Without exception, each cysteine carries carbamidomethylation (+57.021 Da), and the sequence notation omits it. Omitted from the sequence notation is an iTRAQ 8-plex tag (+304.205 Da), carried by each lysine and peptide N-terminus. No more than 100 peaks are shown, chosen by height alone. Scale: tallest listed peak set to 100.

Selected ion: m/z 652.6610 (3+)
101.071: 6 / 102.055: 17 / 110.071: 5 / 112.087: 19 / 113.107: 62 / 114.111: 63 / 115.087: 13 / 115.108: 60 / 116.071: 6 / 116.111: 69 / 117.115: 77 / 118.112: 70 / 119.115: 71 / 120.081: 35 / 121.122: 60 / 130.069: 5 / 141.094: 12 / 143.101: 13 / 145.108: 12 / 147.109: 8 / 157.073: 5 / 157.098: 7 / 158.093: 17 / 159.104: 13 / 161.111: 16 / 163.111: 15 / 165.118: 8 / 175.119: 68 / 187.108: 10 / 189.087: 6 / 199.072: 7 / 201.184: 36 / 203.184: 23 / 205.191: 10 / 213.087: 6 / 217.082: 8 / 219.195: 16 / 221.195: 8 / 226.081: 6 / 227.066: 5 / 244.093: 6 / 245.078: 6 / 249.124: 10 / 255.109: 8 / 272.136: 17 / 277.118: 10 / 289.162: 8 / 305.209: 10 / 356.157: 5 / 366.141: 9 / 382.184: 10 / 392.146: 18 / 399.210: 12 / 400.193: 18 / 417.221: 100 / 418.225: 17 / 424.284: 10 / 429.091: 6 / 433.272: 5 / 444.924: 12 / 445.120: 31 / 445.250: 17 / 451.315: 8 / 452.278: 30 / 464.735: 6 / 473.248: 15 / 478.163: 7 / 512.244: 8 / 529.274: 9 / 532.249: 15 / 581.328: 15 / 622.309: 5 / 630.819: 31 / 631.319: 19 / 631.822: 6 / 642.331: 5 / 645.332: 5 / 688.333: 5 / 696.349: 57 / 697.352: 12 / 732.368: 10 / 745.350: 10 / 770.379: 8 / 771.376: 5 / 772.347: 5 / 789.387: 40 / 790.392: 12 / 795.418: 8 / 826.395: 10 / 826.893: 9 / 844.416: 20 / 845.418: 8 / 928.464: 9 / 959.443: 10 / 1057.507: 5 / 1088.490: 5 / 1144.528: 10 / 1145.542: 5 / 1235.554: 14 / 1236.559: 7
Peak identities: y1 +R (175.119), y2 +N (289.162), y3 +Q (417.221), y4 +D (532.249), y5 +L (645.332), y6 +S (732.368), y7 +G (789.387), y8(2+) +R (473.248), y11(2+) +VSE (630.819), y12(2+) +D (688.333), b1 +F (452.278), b2 +E (581.328), b3 +D (696.349), b4 +V (795.418), b11(2+) (770.379), y1-17 (158.093), y2-17 (272.136), y3-18 (399.210), y3-17 (400.193), y8-17 (928.464), y8-17(2+) (464.735), y9-17 (1057.507), y10-17 (1144.528), y11-17(2+) (622.309), a1 (424.284), VS internal (187.108), SE-28 internal (189.087), SE-18 internal (199.072), SE internal (217.082), ED-18 internal (227.066), DQ internal (244.093), ED internal (245.078), imm. Q (101.071), imm. E (102.055), imm. R-17 (112.087), tag ion (305.209), reporter ion (113.107), reporter ion (114.111), reporter ion (115.108), reporter ion (116.111), reporter ion (117.115), reporter ion (118.112), reporter ion (119.115), reporter ion (121.122), y3 13C (418.225), y11(2+) 13C (631.319), y11(2+) 13C2 (631.822), b3 13C (697.352), y7 13C (790.392), y10-17 13C (1145.542)
Putative peptide: FEDVSERGSLDQNR
Confidence: 99%
Modifications: only the fixed ones
Chemical formula: C74[13C]7H130N25[15N]O30
Monoisotopic mass: 1954.9651 Da
Precursor mass error: -2.0 ppm
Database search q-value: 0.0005
Measured neutral mass: 1954.961 Da

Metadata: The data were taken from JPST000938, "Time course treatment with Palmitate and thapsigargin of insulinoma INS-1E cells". In terms of species, the sample is from Rattus rattus. Sample details: material: INS-1E insulinoma cells; strain: INS-1E. For digestion, trypsin was used. Fragmentation: HCD; instrument: LTQ Orbitrap Velos.